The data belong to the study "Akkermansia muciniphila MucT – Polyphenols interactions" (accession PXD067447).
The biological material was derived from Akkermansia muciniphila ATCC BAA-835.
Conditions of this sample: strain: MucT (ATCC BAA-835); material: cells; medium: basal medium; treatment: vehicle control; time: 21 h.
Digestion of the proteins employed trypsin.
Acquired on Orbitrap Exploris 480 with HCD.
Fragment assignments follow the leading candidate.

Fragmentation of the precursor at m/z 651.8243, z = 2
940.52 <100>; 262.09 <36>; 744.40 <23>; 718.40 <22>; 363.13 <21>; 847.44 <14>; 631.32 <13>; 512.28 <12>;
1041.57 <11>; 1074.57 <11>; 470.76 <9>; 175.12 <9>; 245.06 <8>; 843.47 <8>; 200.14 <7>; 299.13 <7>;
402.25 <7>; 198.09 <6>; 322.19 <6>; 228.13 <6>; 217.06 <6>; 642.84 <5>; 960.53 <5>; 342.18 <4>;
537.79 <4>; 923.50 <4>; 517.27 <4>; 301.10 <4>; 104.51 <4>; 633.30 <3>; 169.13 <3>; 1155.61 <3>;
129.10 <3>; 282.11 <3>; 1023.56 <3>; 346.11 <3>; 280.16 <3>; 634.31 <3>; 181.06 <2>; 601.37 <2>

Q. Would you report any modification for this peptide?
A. Yes, the following: oxidation on M1.

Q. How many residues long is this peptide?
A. 11 residues in total.

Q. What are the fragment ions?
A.
175.12	y1 +R
402.25	y3 +NL
517.27	y4 +D
631.32	y5 +N
744.40	y6 +L
843.47	y7 +V
940.52	y8 +P
470.76	y8^2
1041.57	y9 +T
1155.61	y10 +N
262.09	b2 +M(+15.99)N
363.13	b3 +T
923.50	y8-17
1023.56	y9-18
512.28	y9-18^2
198.09	b2-64
245.06	b2-17
299.13	b3-64
346.11	b3-17

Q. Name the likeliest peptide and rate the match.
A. M(+15.99)NTPVLNDNLR
Conf.: 90%
Also possible: none found
Probable co-eluting peptide: AGVNIEPFNGKR (2+, m/z 651.35): b3 228.13, b4 342.18, y6 718.40, y7 847.44, y8 960.53, y9 1074.57